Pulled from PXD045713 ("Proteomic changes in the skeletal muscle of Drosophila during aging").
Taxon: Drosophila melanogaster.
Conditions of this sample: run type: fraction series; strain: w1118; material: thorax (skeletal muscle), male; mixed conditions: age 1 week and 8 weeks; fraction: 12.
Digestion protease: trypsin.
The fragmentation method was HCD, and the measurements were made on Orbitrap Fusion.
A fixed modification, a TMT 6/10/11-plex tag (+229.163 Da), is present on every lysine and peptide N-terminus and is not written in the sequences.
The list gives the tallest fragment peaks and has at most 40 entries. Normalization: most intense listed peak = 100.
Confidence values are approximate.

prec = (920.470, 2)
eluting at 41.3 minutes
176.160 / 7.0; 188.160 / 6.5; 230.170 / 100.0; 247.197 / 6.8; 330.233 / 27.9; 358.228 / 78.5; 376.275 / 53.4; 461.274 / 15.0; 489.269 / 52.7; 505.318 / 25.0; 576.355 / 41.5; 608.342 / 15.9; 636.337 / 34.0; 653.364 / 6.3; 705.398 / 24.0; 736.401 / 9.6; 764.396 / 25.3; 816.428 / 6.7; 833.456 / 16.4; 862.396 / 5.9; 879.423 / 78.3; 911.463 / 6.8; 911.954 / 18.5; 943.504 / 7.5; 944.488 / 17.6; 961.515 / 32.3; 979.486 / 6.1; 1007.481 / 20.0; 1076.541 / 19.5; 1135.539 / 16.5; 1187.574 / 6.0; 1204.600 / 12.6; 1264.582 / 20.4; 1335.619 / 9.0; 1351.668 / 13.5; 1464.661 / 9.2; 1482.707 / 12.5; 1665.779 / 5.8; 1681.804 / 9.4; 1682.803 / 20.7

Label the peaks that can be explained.
ion	m/z
y1	376.275
y2	505.318
y3	576.355
y4	705.398
y5	833.456
y6	961.515
y7	1076.541
y8	1204.600
y9	1351.668
y10	1482.707
b1	358.228
b2	489.269
b3	636.337
b4	764.396
b5	879.423
b6	1007.481
b7	1135.539
b8	1264.582
b9	1335.619
b10	1464.661
y5-NH3	816.428
y6-H2O	943.504
y6-NH3	944.488
y8-NH3	1187.574
b5-NH3	862.396
a1	330.233
a2	461.274
a3	608.342
a4	736.401
a6	979.486
precursor-H2O++	911.463
precursor-NH3++	911.954
whole tag	230.170

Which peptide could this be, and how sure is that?
QMFQDQQEAEK
Confidence: almost certain
Also possible: none close

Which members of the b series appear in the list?
b1, b2, b3, b4, b5, b6, b7, b8, b9 and b10.

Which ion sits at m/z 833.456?
m/z 833.456 is labelled y5, which refers to the last 5 residues (QEAEK), charge 1+.

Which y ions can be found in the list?
y1, y2, y3, y4, y5, y6, y7, y8, y9 and y10.

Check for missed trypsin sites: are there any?
No.